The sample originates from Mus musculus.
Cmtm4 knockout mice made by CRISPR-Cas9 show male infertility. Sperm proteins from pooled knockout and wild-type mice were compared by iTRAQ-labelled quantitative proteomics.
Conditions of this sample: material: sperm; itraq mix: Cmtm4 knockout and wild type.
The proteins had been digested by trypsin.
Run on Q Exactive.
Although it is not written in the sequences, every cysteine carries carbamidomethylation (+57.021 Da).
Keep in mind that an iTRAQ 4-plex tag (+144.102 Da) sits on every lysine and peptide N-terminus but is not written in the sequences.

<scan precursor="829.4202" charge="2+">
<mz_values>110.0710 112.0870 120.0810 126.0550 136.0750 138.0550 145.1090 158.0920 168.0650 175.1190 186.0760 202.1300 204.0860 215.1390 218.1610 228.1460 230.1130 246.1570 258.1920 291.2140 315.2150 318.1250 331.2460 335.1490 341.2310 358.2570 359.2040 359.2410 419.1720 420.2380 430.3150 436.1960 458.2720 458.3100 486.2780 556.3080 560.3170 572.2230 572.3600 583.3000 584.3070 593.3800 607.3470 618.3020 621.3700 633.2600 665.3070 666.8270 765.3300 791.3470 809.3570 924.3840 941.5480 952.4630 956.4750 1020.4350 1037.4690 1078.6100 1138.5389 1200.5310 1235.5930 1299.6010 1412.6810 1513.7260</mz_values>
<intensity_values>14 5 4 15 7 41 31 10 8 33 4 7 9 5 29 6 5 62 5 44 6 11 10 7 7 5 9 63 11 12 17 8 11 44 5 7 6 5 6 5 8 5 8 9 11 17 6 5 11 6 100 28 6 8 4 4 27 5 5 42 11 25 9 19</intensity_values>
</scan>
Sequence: TIVYLDGSTQTCR
Estimated probability: 99%
Alternative assignments: none close
Modified residues: only the fixed ones
Molecular formula: C67[13C]3H116N19[15N]O24S
Monoisotopic mass: 1656.8263 Da
Share of listed intensity explained: 64%
Bond coverage: 10 of 12
Residues the ladder does not order: G7-S8, T9-Q10
What each peak is:
mz,ion
112.0870,Imm-R-NH3
136.0750,Imm-Y
145.1090,intact tag
158.0920,y1-NH3
175.1190,y1
218.1610,a1
230.1130,int(TQ)
246.1570,b1
318.1250,y2-NH3
331.2460,a2
335.1490,y2
341.2310,b2-H2O
359.2410,b2
419.1720,y3-NH3
430.3150,a3
436.1960,y3
458.3100,b3
593.3800,a4
621.3700,b4
665.3070,y5
791.3470,y7-H2O
809.3570,y7
924.3840,y8
1020.4350,y9-NH3
1037.4690,y9
1200.5310,y10
1299.6010,y11
1412.6810,y12